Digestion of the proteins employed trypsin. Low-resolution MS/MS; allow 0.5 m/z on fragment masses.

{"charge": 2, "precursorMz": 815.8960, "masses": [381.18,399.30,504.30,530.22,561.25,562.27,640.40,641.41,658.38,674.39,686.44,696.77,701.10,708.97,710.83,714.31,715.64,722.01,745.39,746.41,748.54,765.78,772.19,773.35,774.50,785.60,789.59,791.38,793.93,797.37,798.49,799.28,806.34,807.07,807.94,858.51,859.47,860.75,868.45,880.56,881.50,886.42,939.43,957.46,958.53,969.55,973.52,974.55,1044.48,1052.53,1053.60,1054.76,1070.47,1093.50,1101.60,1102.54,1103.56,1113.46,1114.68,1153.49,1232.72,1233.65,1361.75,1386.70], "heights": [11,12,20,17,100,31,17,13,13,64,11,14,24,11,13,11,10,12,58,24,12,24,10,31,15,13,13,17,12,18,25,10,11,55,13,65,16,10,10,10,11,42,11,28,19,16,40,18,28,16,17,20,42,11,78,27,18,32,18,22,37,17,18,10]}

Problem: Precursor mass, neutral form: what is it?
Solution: It is 1629.777 Da, since (m/z − 1.00728) × 2 gives that value.

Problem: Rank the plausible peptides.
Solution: TPAEMGADIAIGNSQR (0.99)

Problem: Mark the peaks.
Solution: y5 = 561.25, y11 = 1101.60, y8 = 858.51, y6 = 674.39, y7 = 745.39, precursor-H2O++ = 807.07, b9 = 886.42, b11 = 1070.47, y9 = 973.52, y12 = 1232.72, y5 iso1 = 562.27, b8 = 773.35, b10 = 957.46, y10 = 1044.48, y11 iso1 = 1102.54, y7 iso1 = 746.41, y4 = 504.30, b10 iso1 = 958.53, y13 = 1361.75, y9 iso1 = 974.55, b5 = 530.22, y12 iso1 = 1233.65, y8 iso1 = 859.47, b11-H2O = 1052.53, b8 iso1 = 774.50, b7 = 658.38, b4 = 399.30, b10-H2O = 939.43, b4-H2O = 381.18, b9-H2O = 868.45